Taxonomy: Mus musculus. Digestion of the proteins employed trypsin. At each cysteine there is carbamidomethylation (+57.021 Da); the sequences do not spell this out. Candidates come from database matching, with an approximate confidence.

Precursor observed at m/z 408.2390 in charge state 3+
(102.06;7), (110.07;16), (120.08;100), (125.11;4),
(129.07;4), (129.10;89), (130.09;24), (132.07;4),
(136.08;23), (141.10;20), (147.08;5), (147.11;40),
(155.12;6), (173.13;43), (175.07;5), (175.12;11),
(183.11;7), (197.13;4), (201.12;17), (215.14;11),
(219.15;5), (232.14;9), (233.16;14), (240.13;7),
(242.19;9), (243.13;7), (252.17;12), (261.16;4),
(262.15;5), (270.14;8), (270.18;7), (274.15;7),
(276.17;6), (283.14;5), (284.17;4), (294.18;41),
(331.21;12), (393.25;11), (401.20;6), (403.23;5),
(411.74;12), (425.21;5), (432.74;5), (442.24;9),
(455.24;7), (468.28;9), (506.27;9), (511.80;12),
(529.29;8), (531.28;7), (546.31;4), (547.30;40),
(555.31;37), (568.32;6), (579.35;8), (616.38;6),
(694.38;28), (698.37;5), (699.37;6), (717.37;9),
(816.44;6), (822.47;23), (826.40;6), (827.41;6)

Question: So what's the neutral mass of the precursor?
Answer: With 1.00728 as the proton mass, (m/z − 1.00728) × 3 = 1221.695 Da.

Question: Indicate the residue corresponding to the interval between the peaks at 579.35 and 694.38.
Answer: The peaks are 115.03 apart, matching aspartate (D) with residue mass 115.03.

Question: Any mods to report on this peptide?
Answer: No modification to report.

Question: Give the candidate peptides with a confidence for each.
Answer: {"LSSLKDSVVFK": 0.99}

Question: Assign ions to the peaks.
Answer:
120.08	immonium F
129.10	y1-H2O
130.09	y1-NH3
147.08	int SS-CO
147.11	y1
173.13	a2
175.07	int SS
183.11	b2-H2O
197.13	y3²⁺
201.12	b2
242.19	int LK
270.14	b3-H2O
276.17	y2-H2O
294.18	y2
393.25	y3
401.20	int DSVV
403.23	y7-NH3²⁺
411.74	y7²⁺
468.28	y8²⁺
511.80	y9²⁺
546.31	y10-H2O²⁺
555.31	y10²⁺
579.35	y5
694.38	y6
822.47	y7

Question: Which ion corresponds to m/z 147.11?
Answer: m/z 147.11 is assigned as y1, that is, the last residue (K), charge 1+.

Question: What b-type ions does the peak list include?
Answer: b2.

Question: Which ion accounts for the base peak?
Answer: It is immonium F at m/z 120.08: the immonium ion of phenylalanine.

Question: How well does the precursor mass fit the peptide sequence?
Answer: Calculated m/z 408.2396 implies an error of -1.4 ppm.